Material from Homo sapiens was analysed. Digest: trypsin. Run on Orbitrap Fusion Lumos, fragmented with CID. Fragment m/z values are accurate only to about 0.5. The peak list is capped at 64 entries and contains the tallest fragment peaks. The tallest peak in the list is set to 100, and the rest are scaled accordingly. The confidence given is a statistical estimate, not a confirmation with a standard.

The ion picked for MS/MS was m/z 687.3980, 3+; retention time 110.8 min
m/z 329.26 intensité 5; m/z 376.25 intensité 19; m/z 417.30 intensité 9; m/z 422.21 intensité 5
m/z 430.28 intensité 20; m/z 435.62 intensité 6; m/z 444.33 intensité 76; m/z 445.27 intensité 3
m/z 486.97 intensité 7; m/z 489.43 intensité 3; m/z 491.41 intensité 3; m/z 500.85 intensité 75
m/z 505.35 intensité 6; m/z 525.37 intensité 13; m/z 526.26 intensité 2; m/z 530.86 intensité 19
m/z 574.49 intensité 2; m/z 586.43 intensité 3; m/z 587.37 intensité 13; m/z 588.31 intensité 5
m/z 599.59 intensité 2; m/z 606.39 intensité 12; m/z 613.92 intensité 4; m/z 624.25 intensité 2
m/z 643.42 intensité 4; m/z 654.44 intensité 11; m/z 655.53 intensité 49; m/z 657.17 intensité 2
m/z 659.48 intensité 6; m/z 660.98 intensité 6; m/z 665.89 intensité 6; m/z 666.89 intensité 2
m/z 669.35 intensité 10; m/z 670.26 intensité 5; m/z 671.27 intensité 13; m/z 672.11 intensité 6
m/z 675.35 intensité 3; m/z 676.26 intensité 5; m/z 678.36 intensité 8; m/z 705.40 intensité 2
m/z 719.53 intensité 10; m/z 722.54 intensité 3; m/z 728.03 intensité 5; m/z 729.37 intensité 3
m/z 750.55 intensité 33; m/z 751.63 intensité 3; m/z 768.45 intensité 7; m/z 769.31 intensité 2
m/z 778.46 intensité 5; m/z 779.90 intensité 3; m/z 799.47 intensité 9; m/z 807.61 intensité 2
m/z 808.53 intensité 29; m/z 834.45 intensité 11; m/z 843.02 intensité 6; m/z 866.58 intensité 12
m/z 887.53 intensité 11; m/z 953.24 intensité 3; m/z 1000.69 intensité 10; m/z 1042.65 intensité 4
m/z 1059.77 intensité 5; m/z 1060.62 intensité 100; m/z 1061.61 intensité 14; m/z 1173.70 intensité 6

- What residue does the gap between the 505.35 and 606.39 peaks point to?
  Gap of 101.04 observed, consistent with residue mass 101.05 for threonine (T).

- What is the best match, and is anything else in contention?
  (tmt)-VPVPQHLPEDLTEK(tmt)
Reliability: almost certain, 99%

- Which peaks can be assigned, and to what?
  b1 at 329.26; y1 at 376.25; b6^2+ at 444.33; b7^2+ at 500.85; y2 at 505.35; b3 at 525.37; b3 iso1 at 526.26; y7^2+ at 530.86; y8^2+ at 587.37; y3 at 606.39; b9^2+ at 613.92; b10^2+ at 671.27; y4 at 719.53; a5 at 722.54; b11^2+ at 728.03; b5 at 750.55; b5 iso1 at 751.63; y11^2+ at 768.45; b12^2+ at 778.46; y5 at 834.45; b13^2+ at 843.02; y13^2+ at 866.58; b6 at 887.53; b7 at 1000.69; y7 at 1060.62; y7 iso1 at 1061.61; y8 at 1173.70

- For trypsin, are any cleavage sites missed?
  Missed cleavages: none.

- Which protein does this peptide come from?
  Pogo transposable element with KRAB domain (POGK, Q9P215), residues 325 to 338.